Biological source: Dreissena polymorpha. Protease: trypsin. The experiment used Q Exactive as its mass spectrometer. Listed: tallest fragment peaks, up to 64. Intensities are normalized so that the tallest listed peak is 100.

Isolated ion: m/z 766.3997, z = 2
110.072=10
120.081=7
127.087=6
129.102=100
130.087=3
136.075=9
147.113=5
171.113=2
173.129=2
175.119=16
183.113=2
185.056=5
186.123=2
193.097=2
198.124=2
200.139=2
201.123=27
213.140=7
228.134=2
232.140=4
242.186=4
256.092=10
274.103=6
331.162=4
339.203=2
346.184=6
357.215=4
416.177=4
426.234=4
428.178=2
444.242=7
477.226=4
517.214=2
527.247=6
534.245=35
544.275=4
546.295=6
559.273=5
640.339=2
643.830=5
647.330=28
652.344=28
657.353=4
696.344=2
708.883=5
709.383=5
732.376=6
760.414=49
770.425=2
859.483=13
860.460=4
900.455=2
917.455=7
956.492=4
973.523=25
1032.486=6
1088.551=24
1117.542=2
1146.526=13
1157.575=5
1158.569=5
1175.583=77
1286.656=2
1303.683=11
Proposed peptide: DIKSDNVLLGMNGR
Assignment confidence: 0.99
Formula: C63H110N20O22S
Calculated monoisotopic mass: 1530.7824 Da
Precursor error: +1.6 ppm
Cleavages seen: 13 of 13
Species: Dreissena polymorpha
Identified fragments: int LG (171.113) | y1 (175.119) | a2 (201.123) | y2 (232.140) | int IK (242.186) | int KSD (331.162) | b3-H2O (339.203) | y3 (346.184) | b3 (357.215) | int SDNV (416.177) | b4-H2O (426.234) | b4 (444.242) | y4 (477.226) | y5-NH3 (517.214) | y5 (534.245) | b5 (559.273) | y12-NH3++ (643.830) | y6 (647.330) | y12++ (652.344) | y13++ (708.883) | y13++ 13C (709.383) | y7 (760.414) | y8 (859.483) | y9-NH3 (956.492) | y9 (973.523) | y10 (1088.551) | y11-H2O (1157.575) | y11-NH3 (1158.569) | y11 (1175.583) | y12-NH3 (1286.656) | y12 (1303.683)